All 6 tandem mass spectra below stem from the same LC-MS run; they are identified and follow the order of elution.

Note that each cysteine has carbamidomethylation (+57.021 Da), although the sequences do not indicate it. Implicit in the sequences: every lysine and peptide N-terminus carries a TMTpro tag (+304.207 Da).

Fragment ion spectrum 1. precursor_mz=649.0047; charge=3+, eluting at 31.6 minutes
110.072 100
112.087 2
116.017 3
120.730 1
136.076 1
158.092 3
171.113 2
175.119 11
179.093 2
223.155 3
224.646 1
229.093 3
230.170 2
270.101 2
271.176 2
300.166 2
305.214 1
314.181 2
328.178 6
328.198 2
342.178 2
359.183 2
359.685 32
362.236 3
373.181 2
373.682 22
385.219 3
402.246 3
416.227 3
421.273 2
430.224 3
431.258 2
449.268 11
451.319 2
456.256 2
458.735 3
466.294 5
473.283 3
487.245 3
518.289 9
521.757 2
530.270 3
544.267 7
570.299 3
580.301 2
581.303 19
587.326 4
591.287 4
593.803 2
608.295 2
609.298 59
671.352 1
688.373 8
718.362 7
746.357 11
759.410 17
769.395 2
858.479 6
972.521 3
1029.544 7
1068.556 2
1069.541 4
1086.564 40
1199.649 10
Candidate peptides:
1) GSCHIGGNVATNAGGLR - 99%
Bond coverage: 14 of 16; Organism: Homo sapiens
Assigned peaks:
110.072 100 imm H
112.087 2 imm R-NH3
116.017 3 unassigned
120.730 1 unassigned
136.076 1 unassigned
158.092 3 y(1)-NH3
171.113 2 int. IG
175.119 11 y(1)
179.093 2 unassigned
223.155 3 unassigned
224.646 1 unassigned
229.093 3 int. GGN
230.170 2 unassigned
270.101 2 unassigned
271.176 2 y(2)-NH3
300.166 2 unassigned
305.214 1 intact tag
314.181 2 unassigned
328.178 6 unassigned
328.198 2 y(3)-NH3
342.178 2 int. IGGN
359.183 2 unassigned
359.685 32 unassigned
362.236 3 b(1)
373.181 2 unassigned
373.682 22 b(4)^2
385.219 3 y(4)-NH3
402.246 3 y(4)
416.227 3 unassigned
421.273 2 a(2)
430.224 3 b(5)^2
431.258 2 b(2)-H2O
449.268 11 b(2)
451.319 2 unassigned
456.256 2 y(5)-NH3
458.735 3 b(6)^2
466.294 5 unassigned
473.283 3 y(5)
487.245 3 b(7)^2
518.289 9 unassigned
521.757 2 unassigned
530.270 3 unassigned
544.267 7 b(8)^2
570.299 3 y(6)-NH3
580.301 2 unassigned
581.303 19 a(3)
587.326 4 y(6)
591.287 4 b(3)-H2O
593.803 2 b(9)^2
608.295 2 unassigned
609.298 59 b(3)
671.352 1 y(7)-NH3
688.373 8 y(7)
718.362 7 a(4)
746.357 11 b(4)
759.410 17 y(8)
769.395 2 unassigned
858.479 6 y(9)
972.521 3 y(10)
1029.544 7 y(11)
1068.556 2 y(12)-H2O
1069.541 4 y(12)-NH3
1086.564 40 y(12)
1199.649 10 y(13)

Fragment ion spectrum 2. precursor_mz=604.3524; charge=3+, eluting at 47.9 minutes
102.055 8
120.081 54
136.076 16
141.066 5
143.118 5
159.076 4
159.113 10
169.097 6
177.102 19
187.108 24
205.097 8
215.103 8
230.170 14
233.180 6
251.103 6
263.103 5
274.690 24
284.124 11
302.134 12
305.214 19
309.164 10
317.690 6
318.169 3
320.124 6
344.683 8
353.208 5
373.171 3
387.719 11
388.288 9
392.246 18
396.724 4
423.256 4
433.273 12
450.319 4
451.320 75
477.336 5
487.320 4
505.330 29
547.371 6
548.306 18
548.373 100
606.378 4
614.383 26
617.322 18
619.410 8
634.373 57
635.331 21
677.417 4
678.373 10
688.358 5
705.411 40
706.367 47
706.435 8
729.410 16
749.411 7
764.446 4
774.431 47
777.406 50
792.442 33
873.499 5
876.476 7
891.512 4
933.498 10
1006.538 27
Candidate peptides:
1) SIEASVDVSAPK - 99%
Bond coverage: 11 of 11; Organism: Homo sapiens
Assigned peaks:
102.055 8 imm E
120.081 54 unassigned
136.076 16 unassigned
141.066 5 int. AS-H2O
143.118 5 unassigned
159.076 4 int. AS
159.113 10 int. SV-CO
169.097 6 int. AP
177.102 19 unassigned
187.108 24 int. SV
205.097 8 unassigned
215.103 8 int. VD
230.170 14 unassigned
233.180 6 unassigned
251.103 6 unassigned
263.103 5 unassigned
274.690 24 y(2)^2
284.124 11 int. SVD-H2O
302.134 12 int. SVD
305.214 19 intact tag
309.164 10 unassigned
317.690 6 unassigned
318.169 3 unassigned
320.124 6 unassigned
344.683 8 unassigned
353.208 5 unassigned
373.171 3 int. ASVD
387.719 11 unassigned
388.288 9 unassigned
392.246 18 b(1)
396.724 4 unassigned
423.256 4 unassigned
433.273 12 unassigned
450.319 4 unassigned
451.320 75 y(1)
477.336 5 a(2)
487.320 4 b(2)-H2O
505.330 29 b(2)
547.371 6 unassigned
548.306 18 unassigned
548.373 100 y(2)
606.378 4 a(3)
614.383 26 unassigned
617.322 18 unassigned
619.410 8 y(3)
634.373 57 b(3)
635.331 21 unassigned
677.417 4 a(4)
678.373 10 unassigned
688.358 5 unassigned
705.411 40 b(4)
706.367 47 unassigned
706.435 8 y(4)
729.410 16 unassigned
749.411 7 unassigned
764.446 4 a(5)
774.431 47 b(5)-H2O
777.406 50 unassigned
792.442 33 b(5)
873.499 5 b(6)-H2O
876.476 7 unassigned
891.512 4 b(6)
933.498 10 unassigned
1006.538 27 b(7)
Probably mixed in: QDSAAVGFDYK/3 at m/z 603.66, with y(2) 614.383, b(3) 635.331, b(4) 706.367, y(3) 729.410, b(5) 777.406, b(6) 876.476, b(7) 933.498

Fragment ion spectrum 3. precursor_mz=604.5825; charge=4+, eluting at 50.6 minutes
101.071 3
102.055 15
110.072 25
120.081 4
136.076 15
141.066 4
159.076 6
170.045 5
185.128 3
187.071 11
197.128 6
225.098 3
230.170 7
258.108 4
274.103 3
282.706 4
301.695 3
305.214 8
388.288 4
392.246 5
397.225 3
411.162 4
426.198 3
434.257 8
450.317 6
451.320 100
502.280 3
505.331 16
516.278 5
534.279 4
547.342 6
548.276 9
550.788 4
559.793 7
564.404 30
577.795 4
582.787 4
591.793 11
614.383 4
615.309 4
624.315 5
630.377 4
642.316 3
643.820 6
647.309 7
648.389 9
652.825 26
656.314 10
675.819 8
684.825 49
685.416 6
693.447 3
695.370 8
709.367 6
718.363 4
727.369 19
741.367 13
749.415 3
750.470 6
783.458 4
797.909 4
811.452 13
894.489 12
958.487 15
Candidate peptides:
1) EITYM[+15.9949]HSEGILAGELK - 99%
Bond coverage: 15 of 15
Assigned peaks:
101.071 3 unassigned
102.055 15 imm E
110.072 25 imm H
120.081 4 unassigned
136.076 15 imm Y
141.066 4 unassigned
159.076 6 int. EG-CO
170.045 5 unassigned
185.128 3 int. LA
187.071 11 int. EG
197.128 6 unassigned
225.098 3 int. HS
230.170 7 unassigned
258.108 4 int. AGE
274.103 3 int. SEG
282.706 4 y(2)^2
301.695 3 unassigned
305.214 8 intact tag
388.288 4 unassigned
392.246 5 unassigned
397.225 3 unassigned
411.162 4 int. HSEG
426.198 3 unassigned
434.257 8 b(1)
450.317 6 unassigned
451.320 100 y(1)
502.280 3 unassigned
505.331 16 unassigned
516.278 5 unassigned
534.279 4 unassigned
547.342 6 b(2)
548.276 9 b(6)^2
550.788 4 unassigned
559.793 7 unassigned
564.404 30 y(2)
577.795 4 unassigned
582.787 4 b(7)-H2O^2
591.793 11 b(7)^2
614.383 4 unassigned
615.309 4 unassigned
624.315 5 unassigned
630.377 4 b(3)-H2O
642.316 3 unassigned
643.820 6 unassigned
647.309 7 b(8)-H2O^2
648.389 9 b(3)
652.825 26 unassigned
656.314 10 b(8)^2
675.819 8 b(9)-H2O^2
684.825 49 b(9)^2
685.416 6 unassigned
693.447 3 y(3)
695.370 8 unassigned
709.367 6 unassigned
718.363 4 unassigned
727.369 19 unassigned
741.367 13 b(10)^2
749.415 3 unassigned
750.470 6 y(4)
783.458 4 a(4)
797.909 4 b(11)^2
811.452 13 b(4)
894.489 12 b(5)-CH4SO
958.487 15 b(5)

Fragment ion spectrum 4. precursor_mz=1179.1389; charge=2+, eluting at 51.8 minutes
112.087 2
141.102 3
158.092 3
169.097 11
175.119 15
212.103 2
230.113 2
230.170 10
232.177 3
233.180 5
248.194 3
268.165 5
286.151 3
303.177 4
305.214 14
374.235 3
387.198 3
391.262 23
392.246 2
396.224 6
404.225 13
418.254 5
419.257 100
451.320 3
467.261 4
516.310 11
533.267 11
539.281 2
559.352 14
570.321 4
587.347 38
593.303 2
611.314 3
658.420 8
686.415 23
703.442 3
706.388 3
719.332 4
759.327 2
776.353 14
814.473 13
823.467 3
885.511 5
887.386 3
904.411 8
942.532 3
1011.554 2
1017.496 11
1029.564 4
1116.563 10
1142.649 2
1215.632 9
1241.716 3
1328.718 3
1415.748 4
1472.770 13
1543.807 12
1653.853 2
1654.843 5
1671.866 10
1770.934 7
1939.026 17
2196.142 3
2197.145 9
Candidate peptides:
1) NPAVQAGSIVVLQGGEETQR - 99%
Bond coverage: 18 of 19; Organism: Homo sapiens
Assigned peaks:
112.087 2 imm R-NH3
141.102 3 int. PA-CO
158.092 3 y(1)-NH3
169.097 11 int. PA
175.119 15 y(1)
212.103 2 int. TQ-H2O
230.113 2 int. TQ
230.170 10 unassigned
232.177 3 unassigned
233.180 5 unassigned
248.194 3 unassigned
268.165 5 int. PAV
286.151 3 y(2)-NH3
303.177 4 y(2)
305.214 14 intact tag
374.235 3 unassigned
387.198 3 y(3)-NH3
391.262 23 a(1)
392.246 2 unassigned
396.224 6 int. PAVQ
404.225 13 y(3)
418.254 5 unassigned
419.257 100 b(1)
451.320 3 unassigned
467.261 4 int. PAVQA
516.310 11 b(2)
533.267 11 y(4)
539.281 2 unassigned
559.352 14 a(3)
570.321 4 b(3)-NH3
587.347 38 b(3)
593.303 2 unassigned
611.314 3 unassigned
658.420 8 a(4)
686.415 23 b(4)
703.442 3 unassigned
706.388 3 unassigned
719.332 4 y(6)
759.327 2 y(7)-NH3
776.353 14 y(7)
814.473 13 b(5)
823.467 3 unassigned
885.511 5 b(6)
887.386 3 y(8)-NH3
904.411 8 y(8)
942.532 3 b(7)
1011.554 2 b(8)-H2O
1017.496 11 y(9)
1029.564 4 b(8)
1116.563 10 y(10)
1142.649 2 b(9)
1215.632 9 y(11)
1241.716 3 b(10)
1328.718 3 y(12)
1415.748 4 y(13)
1472.770 13 y(14)
1543.807 12 y(15)
1653.853 2 y(16)-H2O
1654.843 5 y(16)-NH3
1671.866 10 y(16)
1770.934 7 y(17)
1939.026 17 y(19)
2196.142 3 unassigned
2197.145 9 unassigned

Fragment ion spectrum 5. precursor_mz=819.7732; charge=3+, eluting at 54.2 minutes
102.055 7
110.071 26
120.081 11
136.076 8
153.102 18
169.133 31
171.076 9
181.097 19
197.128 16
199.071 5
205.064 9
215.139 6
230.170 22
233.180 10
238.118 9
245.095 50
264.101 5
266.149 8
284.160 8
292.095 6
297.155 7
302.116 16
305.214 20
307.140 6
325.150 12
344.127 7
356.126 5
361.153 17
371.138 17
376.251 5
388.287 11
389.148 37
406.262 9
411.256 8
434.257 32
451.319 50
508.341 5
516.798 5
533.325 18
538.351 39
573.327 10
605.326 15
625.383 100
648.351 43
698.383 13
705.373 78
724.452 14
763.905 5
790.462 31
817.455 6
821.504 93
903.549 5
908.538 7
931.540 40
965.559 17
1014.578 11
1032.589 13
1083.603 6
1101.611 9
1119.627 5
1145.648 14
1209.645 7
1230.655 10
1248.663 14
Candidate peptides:
1) EVDGLLTSEPM[+15.9949]GSPVSSK - 99%
Bond coverage: 15 of 17; Organism: Homo sapiens
Assigned peaks:
102.055 7 imm E
110.071 26 unassigned
120.081 11 unassigned
136.076 8 unassigned
153.102 18 unassigned
169.133 31 int. PV-CO
171.076 9 unassigned
181.097 19 unassigned
197.128 16 int. PV
199.071 5 unassigned
205.064 9 int. M[+15.9949]G
215.139 6 int. LT
230.170 22 unassigned
233.180 10 unassigned
238.118 9 unassigned
245.095 50 int. PM[+15.9949]
264.101 5 unassigned
266.149 8 int. SPV-H2O
284.160 8 int. SPV
292.095 6 int. M[+15.9949]GS
297.155 7 unassigned
302.116 16 int. PM[+15.9949]G
305.214 20 intact tag
307.140 6 unassigned
325.150 12 unassigned
344.127 7 unassigned
356.126 5 unassigned
361.153 17 unassigned
371.138 17 unassigned
376.251 5 unassigned
388.287 11 unassigned
389.148 37 int. PM[+15.9949]GS
406.262 9 a(1)
411.256 8 y(5)^2
434.257 32 b(1)
451.319 50 y(1)
508.341 5 unassigned
516.798 5 unassigned
533.325 18 b(2)
538.351 39 y(2)
573.327 10 y(9)-CH4SO^2
605.326 15 y(9)^2
625.383 100 y(3)
648.351 43 b(3)
698.383 13 unassigned
705.373 78 b(4)
724.452 14 y(4)
763.905 5 unassigned
790.462 31 unassigned
817.455 6 unassigned
821.504 93 y(5)
903.549 5 a(6)
908.538 7 y(6)
931.540 40 b(6)
965.559 17 y(7)
1014.578 11 b(7)-H2O
1032.589 13 b(7)
1083.603 6 unassigned
1101.611 9 b(8)-H2O
1119.627 5 b(8)
1145.648 14 y(9)-CH4SO
1209.645 7 y(9)
1230.655 10 b(9)-H2O
1248.663 14 b(9)

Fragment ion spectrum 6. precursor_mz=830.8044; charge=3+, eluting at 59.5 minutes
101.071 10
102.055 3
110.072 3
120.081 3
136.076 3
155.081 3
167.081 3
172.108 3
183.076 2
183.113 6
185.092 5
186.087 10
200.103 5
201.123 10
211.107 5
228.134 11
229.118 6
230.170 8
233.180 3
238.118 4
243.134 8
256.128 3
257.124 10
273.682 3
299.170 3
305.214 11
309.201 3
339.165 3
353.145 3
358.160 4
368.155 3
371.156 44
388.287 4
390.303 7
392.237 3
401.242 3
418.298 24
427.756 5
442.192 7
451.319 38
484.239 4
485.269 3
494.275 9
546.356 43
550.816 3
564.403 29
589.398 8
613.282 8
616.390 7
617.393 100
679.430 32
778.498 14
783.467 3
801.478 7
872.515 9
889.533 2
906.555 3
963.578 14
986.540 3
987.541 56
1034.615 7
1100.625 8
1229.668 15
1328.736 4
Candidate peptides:
1) IQAPSADLEVQAGQVDLK - 99%
Bond coverage: 16 of 17; Organism: Homo sapiens
Assigned peaks:
101.071 10 imm Q
102.055 3 imm E
110.072 3 unassigned
120.081 3 unassigned
136.076 3 unassigned
155.081 3 unassigned
167.081 3 int. PS-H2O
172.108 3 int. QA-CO
183.076 2 unassigned
183.113 6 unassigned
185.092 5 int. PS
186.087 10 int. GQ
200.103 5 int. QA
201.123 10 int. DL-CO
211.107 5 unassigned
228.134 11 int. VQ
229.118 6 int. DL
230.170 8 unassigned
233.180 3 unassigned
238.118 4 int. APS-H2O
243.134 8 int. LE
256.128 3 int. APS
257.124 10 int. QAG
273.682 3 unassigned
299.170 3 int. VQA
305.214 11 intact tag
309.201 3 unassigned
339.165 3 unassigned
353.145 3 unassigned
358.160 4 int. DLE
368.155 3 unassigned
371.156 44 int. PSAD
388.287 4 unassigned
390.303 7 a(1)
392.237 3 unassigned
401.242 3 unassigned
418.298 24 b(1)
427.756 5 unassigned
442.192 7 unassigned
451.319 38 y(1)
484.239 4 int. PSADL
485.269 3 unassigned
494.275 9 unassigned
546.356 43 b(2)
550.816 3 unassigned
564.403 29 y(2)
589.398 8 a(3)
613.282 8 int. PSADLE
616.390 7 unassigned
617.393 100 b(3)
679.430 32 y(3)
778.498 14 y(4)
783.467 3 b(5)-H2O
801.478 7 b(5)
872.515 9 b(6)
889.533 2 y(5)-NH3
906.555 3 y(5)
963.578 14 y(6)
986.540 3 unassigned
987.541 56 b(7)
1034.615 7 y(7)
1100.625 8 b(8)
1229.668 15 b(9)
1328.736 4 b(10)

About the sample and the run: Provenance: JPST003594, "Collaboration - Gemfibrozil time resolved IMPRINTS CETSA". Sample species: Homo sapiens. PC3 cells treated with gemfibrozil or DMSO, heat-challenged at several temperatures, soluble proteins digested, TMT16 labelled and pooled per temperature, fractionated offline, analysed on a Q Exactive. Experimental condition: strain: PC3; fraction: 8. Enzyme used for proteolysis: trypsin. The spectra come from Q Exactive, and fragmentation was by HCD.